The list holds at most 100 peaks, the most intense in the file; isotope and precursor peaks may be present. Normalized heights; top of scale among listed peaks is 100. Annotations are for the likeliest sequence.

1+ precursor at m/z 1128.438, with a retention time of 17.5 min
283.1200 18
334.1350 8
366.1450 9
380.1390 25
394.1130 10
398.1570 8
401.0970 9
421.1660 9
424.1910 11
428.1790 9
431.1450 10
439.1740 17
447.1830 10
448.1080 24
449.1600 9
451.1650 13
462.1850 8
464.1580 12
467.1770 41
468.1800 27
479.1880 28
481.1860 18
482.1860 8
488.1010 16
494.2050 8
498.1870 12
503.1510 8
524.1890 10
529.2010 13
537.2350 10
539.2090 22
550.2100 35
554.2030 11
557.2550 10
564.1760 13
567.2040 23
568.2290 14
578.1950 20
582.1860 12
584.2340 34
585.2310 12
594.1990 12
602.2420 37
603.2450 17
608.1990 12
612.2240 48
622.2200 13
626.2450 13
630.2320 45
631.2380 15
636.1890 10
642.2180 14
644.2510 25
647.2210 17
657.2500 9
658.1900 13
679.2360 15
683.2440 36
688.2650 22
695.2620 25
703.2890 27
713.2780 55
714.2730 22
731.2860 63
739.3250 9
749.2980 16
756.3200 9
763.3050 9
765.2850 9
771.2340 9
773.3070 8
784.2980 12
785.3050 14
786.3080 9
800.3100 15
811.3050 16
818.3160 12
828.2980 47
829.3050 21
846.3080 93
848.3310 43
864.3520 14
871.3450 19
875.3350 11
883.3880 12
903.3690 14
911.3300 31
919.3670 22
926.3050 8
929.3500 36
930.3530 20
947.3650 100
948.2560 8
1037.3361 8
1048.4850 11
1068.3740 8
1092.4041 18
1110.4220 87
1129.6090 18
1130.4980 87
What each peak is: 283.1200 -> y2 +TY, 398.1570 -> y3 +D, 749.2980 -> y6 +SYT, 864.3520 -> y7 +D, 380.1390 -> b3 +YTD, 467.1770 -> b4 +S, 630.2320 -> b5 +Y, 731.2860 -> b6 +T, 846.3080 -> b7 +D, 947.3650 -> b8 +T, 481.1860 -> y4-H2O, 644.2510 -> y5-H2O, 449.1600 -> b4-H2O, 612.2240 -> b5-H2O, 713.2780 -> b6-H2O, 828.2980 -> b7-H2O, 929.3500 -> b8-H2O, 602.2420 -> a5, 703.2890 -> a6, 818.3160 -> a7, 919.3670 -> a8, 1110.4220 -> precursor-H2O, 468.1800 -> b4 M+1, 482.1860 -> y4-H2O M+1, 603.2450 -> a5 M+1, 631.2380 -> b5 M+1, 714.2730 -> b6-H2O M+1, 829.3050 -> b7-H2O M+1, 930.3530 -> b8-H2O M+1
Suggested sequence: YTDSYTDTY
Assignment confidence: firm, 99%
Modified residues: none; Formula: C50H65N9O21; Intensity explained: 47%; From protein: Protein SON (SON, P18583); Species: Homo sapiens

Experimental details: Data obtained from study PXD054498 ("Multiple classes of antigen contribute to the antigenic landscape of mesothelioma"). Species: Homo sapiens. The sample: material: pleural effusion cells; clinical group: epithelioid malignant pleural mesothelioma; extract: HLA class I peptides (W6/32 immunoprecipitation). The samples were not digested with a protease. The mass spectrometer was Bruker Daltonics timsTOF series.